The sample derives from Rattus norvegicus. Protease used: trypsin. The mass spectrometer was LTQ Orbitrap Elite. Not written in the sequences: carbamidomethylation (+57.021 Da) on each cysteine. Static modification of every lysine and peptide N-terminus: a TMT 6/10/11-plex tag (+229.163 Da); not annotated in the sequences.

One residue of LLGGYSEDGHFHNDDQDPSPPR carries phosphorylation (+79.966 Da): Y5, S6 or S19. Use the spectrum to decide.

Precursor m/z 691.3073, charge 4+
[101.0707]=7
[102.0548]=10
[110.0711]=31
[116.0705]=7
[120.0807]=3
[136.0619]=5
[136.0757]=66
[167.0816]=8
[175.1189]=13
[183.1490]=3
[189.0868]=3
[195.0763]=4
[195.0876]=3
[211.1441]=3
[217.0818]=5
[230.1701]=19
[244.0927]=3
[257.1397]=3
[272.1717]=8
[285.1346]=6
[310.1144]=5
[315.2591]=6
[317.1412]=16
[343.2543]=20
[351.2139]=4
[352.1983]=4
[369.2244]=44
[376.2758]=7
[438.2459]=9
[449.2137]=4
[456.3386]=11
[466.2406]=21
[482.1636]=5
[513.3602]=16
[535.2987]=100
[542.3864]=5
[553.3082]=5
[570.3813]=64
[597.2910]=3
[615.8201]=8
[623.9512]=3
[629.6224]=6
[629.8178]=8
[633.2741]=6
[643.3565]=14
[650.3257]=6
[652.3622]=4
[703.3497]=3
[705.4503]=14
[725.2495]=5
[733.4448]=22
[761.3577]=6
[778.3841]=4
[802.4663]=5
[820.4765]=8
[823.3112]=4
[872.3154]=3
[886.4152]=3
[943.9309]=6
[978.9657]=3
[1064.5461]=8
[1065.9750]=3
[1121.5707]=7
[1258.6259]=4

The site that agrees with y5^2+ at 317.1412, b10^2+ at 629.8178 and b6 at 820.4765 is S19 and not S6. When tested against y5^2+ at 317.1412, b5 at 733.4448 and b6 at 820.4765, the placement at S19 holds and the placement at Y5 does not. Assigned site S19: LLGGYSEDGHFHNDDQDPS(ph)PPR.

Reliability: 99%
Assigned peaks:
imm. Q 101.0707
imm. E 102.0548
imm. H 110.0711
imm. F 120.0807
imm. Y 136.0757
y1 175.1189
int SE-CO 189.0868
int GH 195.0876
int SE 217.0818
whole tag 230.1701
int DQ 244.0927
int HF-CO 257.1397
y2 272.1717
int HF 285.1346
int DGH 310.1144
a1 315.2591
y5^2+ 317.1412
b1 343.2543
y3-H2O 351.2139
y3-NH3 352.1983
y3 369.2244
y4-H3PO4 438.2459
b2 456.3386
int HNDD 482.1636
b3 513.3602
y5-H3PO4 535.2987
a4 542.3864
b4 570.3813
b15^3+ 629.6224
b10^2+ 629.8178
y5 633.2741
y6-H3PO4 650.3257
b11^2+ 703.3497
a5 705.4503
b5 733.4448
y7-H3PO4 778.3841
b6-H2O 802.4663
b6 820.4765
b14^2+ 886.4152
b15^2+ 943.9309
b8 1064.5461
b9 1121.5707
b10 1258.6259